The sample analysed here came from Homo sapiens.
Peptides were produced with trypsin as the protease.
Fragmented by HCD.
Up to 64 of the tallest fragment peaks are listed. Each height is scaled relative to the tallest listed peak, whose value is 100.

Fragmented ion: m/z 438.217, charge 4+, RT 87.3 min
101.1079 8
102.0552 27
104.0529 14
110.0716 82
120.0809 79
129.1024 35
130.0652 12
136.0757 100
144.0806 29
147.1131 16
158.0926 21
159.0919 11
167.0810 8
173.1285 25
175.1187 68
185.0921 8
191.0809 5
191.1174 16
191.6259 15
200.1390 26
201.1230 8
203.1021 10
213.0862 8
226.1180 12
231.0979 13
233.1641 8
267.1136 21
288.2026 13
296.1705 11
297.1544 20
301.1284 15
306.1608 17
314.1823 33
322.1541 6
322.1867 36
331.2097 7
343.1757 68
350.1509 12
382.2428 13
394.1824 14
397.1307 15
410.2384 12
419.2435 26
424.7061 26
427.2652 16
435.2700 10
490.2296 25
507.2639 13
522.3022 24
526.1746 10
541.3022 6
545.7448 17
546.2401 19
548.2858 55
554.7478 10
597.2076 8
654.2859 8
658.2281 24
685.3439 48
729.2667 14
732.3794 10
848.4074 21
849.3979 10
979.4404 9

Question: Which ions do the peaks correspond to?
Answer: 175.1187: y1; 306.1608: y2; 419.2435: y3; 548.2858: y4; 685.3439: y5; 343.1757: y5++; 848.4074: y6; 424.7061: y6++; 979.4404: y7; 490.2296: y7++; 554.7478: y8++; 314.1823: b3; 427.2652: b4; 158.0926: y1-NH3; 545.7448: y8-H2O++; 546.2401: y8-NH3++; 226.1180: b2-NH3; 296.1705: b3-H2O; 297.1544: b3-NH3; 410.2384: b4-NH3; 101.1079: a1; 203.1021: internal TE-CO; 213.0862: internal TE-H2O; 231.0979: internal TE; 301.1284: internal YH; 102.0552: immonium E; 104.0529: immonium M; 110.0716: immonium H; 136.0757: immonium Y

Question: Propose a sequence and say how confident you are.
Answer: {"KNAINTEMYHEIMR": 0.99}

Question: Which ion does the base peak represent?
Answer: The ion observed at m/z 136.0757 is immonium Y. It represents the immonium ion of tyrosine.

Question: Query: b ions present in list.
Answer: b3 and b4.

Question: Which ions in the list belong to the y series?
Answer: y1, y2, y3, y4, y5, y6, y7 and y8.

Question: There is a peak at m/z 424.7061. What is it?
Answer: The peak at m/z 424.7061 is y6++: the last 6 residues (YHEIMR), charge 2+.